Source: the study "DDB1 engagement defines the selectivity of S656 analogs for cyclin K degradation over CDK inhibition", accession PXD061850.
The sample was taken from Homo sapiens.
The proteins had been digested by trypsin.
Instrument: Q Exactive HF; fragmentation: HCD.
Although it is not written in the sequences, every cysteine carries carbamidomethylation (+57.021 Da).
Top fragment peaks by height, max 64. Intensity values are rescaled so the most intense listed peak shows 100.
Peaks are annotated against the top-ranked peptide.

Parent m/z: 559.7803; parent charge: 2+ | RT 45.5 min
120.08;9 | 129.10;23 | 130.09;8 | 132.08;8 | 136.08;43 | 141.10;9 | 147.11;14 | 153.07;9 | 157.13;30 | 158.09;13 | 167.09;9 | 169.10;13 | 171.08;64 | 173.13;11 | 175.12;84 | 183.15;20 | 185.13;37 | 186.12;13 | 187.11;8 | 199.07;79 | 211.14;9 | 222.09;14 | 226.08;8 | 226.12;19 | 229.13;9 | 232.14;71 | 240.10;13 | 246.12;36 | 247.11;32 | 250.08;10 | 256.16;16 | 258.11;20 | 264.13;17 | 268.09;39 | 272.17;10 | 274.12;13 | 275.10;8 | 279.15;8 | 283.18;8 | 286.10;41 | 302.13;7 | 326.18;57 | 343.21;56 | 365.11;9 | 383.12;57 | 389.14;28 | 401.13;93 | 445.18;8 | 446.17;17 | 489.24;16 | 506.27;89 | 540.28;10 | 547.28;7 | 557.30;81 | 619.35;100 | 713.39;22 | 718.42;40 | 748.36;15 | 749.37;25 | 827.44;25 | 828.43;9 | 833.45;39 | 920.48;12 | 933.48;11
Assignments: 175.12 y1 +R | 343.21 y3 +PA | 506.27 y4 +Y | 619.35 y5 +I | 718.42 y6 +V | 833.45 y7 +D | 920.48 y8 +S | 199.07 b2 +(+26.02)-DG | 286.10 b3 +S | 401.13 b4 +D | 158.09 y1-17 | 229.13 y2-17 | 326.18 y3-17 | 489.24 y4-17 | 268.09 b3-18 | 383.12 b4-18 | 171.08 a2 | 258.11 a3 | 141.10 int PA-28 | 169.10 int PA | 302.13 int SDV | 136.08 immonium Y
Leading candidate: (+26.02)-DGSDVIYPAR
Confidence: 0.90
Other contenders: none found
Modifications: an acetaldehyde adduct on the N-terminus; Intensity explained: 56%; Cleavages seen: 7 of 9; From protein: DnaJ homolog subfamily B member 1 (DNAJB1, P25685); Organism: Homo sapiens; Order taken from the database: D1-G2, P8-A9